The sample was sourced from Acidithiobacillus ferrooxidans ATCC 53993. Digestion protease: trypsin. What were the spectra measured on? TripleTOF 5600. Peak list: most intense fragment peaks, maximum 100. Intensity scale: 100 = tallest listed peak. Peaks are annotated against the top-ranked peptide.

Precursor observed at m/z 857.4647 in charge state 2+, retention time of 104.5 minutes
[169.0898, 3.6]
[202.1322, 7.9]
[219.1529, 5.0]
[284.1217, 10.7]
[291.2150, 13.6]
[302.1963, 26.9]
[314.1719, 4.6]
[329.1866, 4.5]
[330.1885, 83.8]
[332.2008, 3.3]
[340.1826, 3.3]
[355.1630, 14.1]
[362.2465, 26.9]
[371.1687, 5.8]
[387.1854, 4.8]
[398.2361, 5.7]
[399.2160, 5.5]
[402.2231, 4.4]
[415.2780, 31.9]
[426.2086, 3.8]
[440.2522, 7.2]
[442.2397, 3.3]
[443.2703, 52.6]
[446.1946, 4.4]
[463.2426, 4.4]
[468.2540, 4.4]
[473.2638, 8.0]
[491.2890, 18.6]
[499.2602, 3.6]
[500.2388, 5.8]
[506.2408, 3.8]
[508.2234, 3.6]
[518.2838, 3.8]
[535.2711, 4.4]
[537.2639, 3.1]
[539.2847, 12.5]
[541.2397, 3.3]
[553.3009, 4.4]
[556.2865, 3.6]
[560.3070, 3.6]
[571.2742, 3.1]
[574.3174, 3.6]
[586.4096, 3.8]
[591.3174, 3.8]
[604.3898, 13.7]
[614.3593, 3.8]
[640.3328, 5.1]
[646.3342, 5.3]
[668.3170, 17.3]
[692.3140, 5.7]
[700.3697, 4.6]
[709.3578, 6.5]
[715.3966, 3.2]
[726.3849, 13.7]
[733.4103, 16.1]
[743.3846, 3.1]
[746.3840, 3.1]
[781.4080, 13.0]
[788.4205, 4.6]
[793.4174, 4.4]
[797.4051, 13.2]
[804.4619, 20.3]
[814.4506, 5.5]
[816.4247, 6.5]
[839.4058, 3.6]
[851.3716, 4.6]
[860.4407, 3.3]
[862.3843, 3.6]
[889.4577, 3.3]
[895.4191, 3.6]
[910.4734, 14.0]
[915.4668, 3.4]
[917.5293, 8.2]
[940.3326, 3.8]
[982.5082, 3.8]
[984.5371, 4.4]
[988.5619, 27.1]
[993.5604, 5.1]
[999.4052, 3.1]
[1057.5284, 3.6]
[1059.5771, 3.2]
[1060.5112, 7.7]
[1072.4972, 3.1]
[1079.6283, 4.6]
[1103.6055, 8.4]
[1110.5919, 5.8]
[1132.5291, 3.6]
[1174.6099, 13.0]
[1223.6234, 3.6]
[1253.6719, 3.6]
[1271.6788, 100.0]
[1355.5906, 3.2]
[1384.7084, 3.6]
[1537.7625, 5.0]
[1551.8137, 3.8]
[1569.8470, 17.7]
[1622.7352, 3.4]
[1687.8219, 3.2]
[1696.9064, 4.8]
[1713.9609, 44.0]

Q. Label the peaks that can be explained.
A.
291.22 → y1
362.25 → y2
491.29 → y3
604.39 → y4
733.41 → y5
804.46 → y6
917.53 → y7
988.56 → y8
1103.61 → y9
1271.68 → y11
202.13 → b1
330.19 → b2
443.27 → b3
726.38 → b6
1110.59 → b10
715.40 → y5-H2O
1253.67 → y11-H2O
709.36 → b6-NH3
302.20 → a2
415.28 → a3
1713.96 → precursor
284.12 → PAD internal

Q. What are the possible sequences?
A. [iTRAQ4plex]-GQIPADALAEIEAK[iTRAQ4plex]
Match probability: 0.90

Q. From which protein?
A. Adenylosuccinate lyase (A4H96_11450, A0A179BBU9), residues 38 to 51; the same sequence is also encoded elsewhere (other genes: 1).

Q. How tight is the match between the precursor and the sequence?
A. The deviation from the calculated m/z of 857.4849 is -23.6 ppm.

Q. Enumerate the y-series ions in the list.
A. y1, y2, y3, y4, y5, y6, y7, y8, y9 and y11.

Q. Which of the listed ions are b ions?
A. b1, b2, b3, b6 and b10.